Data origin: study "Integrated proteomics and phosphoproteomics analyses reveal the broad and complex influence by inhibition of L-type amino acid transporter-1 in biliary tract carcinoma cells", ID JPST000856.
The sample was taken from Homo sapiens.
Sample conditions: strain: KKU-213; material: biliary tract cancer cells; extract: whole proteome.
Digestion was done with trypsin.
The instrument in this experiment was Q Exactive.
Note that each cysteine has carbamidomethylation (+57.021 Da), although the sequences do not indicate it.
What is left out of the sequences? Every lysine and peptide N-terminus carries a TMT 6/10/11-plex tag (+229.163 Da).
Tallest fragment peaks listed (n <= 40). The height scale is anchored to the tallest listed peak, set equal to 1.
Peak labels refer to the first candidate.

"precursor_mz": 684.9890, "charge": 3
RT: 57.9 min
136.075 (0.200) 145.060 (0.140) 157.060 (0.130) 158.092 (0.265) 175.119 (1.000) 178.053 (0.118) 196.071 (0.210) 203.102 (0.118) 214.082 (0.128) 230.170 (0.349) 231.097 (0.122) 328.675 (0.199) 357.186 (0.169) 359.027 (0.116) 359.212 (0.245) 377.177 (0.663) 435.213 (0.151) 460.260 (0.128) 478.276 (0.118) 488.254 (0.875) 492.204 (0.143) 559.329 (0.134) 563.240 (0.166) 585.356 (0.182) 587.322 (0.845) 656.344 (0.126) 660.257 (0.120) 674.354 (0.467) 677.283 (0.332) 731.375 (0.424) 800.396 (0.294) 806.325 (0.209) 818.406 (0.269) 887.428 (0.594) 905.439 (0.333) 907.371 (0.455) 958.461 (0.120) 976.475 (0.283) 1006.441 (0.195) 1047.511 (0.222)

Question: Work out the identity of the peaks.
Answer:
145.06  int SG
158.09  y1-NH3+
175.12  y1+
203.10  int TE-CO
230.17  whole tag
231.10  int TE
359.21  b1+
377.18  y3+
460.26  a2+
488.25  b2+
492.20  y4+
559.33  a3+
563.24  y5+
587.32  b3+
656.34  b4-H2O+
660.26  y6-NH3+
674.35  b4+
677.28  y6+
731.38  b5+
800.40  b6-H2O+
806.33  y7+
818.41  b6+
887.43  b7-H2O+
905.44  b7+
907.37  y8+
958.46  b8-H2O+
976.48  b8+
1006.44  y9+
1047.51  b9+

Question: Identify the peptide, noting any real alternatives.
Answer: EEVSGSSAAVTENADSDR
How sure: 0.99